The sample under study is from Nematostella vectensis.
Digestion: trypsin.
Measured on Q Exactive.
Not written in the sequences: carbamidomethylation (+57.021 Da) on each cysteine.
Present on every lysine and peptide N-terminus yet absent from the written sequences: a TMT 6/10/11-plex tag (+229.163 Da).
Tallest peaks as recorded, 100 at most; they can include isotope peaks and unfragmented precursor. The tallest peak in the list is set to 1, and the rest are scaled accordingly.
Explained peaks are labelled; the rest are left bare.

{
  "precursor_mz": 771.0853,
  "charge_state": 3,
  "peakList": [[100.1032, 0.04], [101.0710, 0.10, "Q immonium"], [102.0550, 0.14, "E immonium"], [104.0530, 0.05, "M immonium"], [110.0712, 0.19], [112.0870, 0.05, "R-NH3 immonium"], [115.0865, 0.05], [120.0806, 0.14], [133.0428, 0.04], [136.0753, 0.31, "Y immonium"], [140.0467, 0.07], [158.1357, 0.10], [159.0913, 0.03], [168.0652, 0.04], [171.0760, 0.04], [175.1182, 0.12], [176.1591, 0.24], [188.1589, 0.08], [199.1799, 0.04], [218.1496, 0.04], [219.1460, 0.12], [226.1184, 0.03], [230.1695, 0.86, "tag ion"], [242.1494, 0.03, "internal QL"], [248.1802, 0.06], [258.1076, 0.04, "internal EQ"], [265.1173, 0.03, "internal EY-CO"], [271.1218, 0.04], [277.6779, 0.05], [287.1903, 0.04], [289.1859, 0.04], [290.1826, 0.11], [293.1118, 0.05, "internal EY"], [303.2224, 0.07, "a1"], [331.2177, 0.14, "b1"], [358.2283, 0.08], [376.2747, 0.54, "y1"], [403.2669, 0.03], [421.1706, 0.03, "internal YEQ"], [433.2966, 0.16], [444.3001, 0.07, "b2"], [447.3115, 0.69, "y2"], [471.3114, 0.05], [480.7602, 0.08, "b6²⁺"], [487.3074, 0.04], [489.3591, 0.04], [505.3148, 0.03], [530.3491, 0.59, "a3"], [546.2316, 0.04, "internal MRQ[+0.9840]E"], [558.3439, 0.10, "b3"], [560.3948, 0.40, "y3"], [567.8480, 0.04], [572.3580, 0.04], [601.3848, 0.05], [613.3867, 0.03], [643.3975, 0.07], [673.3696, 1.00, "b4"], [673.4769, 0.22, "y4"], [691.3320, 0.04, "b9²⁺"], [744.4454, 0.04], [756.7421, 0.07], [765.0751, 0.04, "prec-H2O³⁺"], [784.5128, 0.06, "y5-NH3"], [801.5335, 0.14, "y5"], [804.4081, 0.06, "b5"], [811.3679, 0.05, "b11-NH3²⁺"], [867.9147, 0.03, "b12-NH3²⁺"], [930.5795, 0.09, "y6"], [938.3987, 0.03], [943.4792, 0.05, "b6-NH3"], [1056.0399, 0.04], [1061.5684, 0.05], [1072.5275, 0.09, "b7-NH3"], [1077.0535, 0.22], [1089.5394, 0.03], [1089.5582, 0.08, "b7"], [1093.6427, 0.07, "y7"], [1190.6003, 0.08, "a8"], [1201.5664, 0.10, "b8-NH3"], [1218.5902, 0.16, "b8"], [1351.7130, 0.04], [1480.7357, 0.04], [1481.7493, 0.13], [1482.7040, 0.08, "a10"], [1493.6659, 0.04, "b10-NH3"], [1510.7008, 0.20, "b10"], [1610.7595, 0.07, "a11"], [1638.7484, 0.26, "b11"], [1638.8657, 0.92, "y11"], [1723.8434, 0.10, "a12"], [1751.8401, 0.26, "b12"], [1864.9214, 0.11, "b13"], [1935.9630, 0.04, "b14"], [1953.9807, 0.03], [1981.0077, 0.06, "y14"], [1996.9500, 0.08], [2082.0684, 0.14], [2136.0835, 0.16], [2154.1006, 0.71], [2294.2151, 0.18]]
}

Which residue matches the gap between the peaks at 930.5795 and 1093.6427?
The spacing of 163.0632 matches tyrosine (Y), whose residue mass is 163.0633.

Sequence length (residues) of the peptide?
15 residues.

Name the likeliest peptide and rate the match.
TLNDMRQ[+0.9840]EYEQLIAK
Assignment confidence: 0.99

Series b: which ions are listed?
b1, b2, b3, b4, b5, b6, b7, b8, b9, b10, b11, b12, b13 and b14.

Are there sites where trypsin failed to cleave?
The missed-cleavage count is 1, with no cut after R6.

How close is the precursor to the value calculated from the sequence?
theoretical_mz=771.0838; error=+2.0 ppm.